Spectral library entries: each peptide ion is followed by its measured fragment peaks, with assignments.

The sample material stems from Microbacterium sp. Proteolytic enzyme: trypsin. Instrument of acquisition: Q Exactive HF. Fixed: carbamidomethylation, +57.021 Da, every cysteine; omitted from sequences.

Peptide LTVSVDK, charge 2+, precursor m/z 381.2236
70.066 27
72.081 193 imm(V)
74.061 26 imm(T)
84.082 29 imm(K-NH3)
86.097 999 imm(L/I)
120.081 35
125.108 34
129.103 80 y1-H2O
130.087 68 y1-NH3
142.123 192
147.113 146 y1
152.107 83
159.112 32 VS-CO internal
169.134 40
173.129 23 TV-CO internal
187.108 95 VS internal
187.144 411 a2
197.129 97 b2-H2O
201.124 36 TV internal
213.409 26
215.139 185 b2
226.119 32
244.130 22 y2-H2O
262.139 328 y2
268.165 25
302.134 38 SVD internal
361.208 117 y3
369.214 23
401.204 36 VSVD internal
448.241 315 y4
547.308 311 y5
648.355 118 y6
Certainty: 0.99

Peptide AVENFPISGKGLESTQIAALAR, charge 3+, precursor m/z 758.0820
171.113 999 b2
175.119 182 y1
183.149 238 PI-CO internal
211.142 143 PI internal
226.083 388 EN-H2O internal
232.413 121
244.093 559 EN internal
262.118 121 NF internal
273.158 204 SGK internal
300.157 133 b3
302.560 193
384.225 179 QIAA internal
414.198 151 b4
430.275 400 y4
448.222 539
483.297 175
501.319 831 y5
501.391 123
516.244 183
561.265 401 b5
614.399 596 y6
653.394 171
742.459 240 y7
748.374 135
751.419 124 y15^2
782.441 149
843.491 134 y8
856.489 517 y17^2
930.028 138 y18^2
930.533 501 y9
1059.573 464 y10
1229.684 955 y12
1414.793 210 y14
1502.831 459
Certainty: 0.99

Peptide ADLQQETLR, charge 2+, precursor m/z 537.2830
86.097 999 imm(L/I)
92.308 68
129.103 138
175.119 285 y1
187.072 103 b2
201.123 73
213.329 93
242.150 124 LQ internal
288.201 100 y2
299.062 125
300.061 86
300.155 103 b3
369.379 82
389.250 128 y3
518.293 153 y4
646.353 913 y5
757.383 298 y6-NH3
774.408 438 y6
1015.573 87
Certainty: 0.99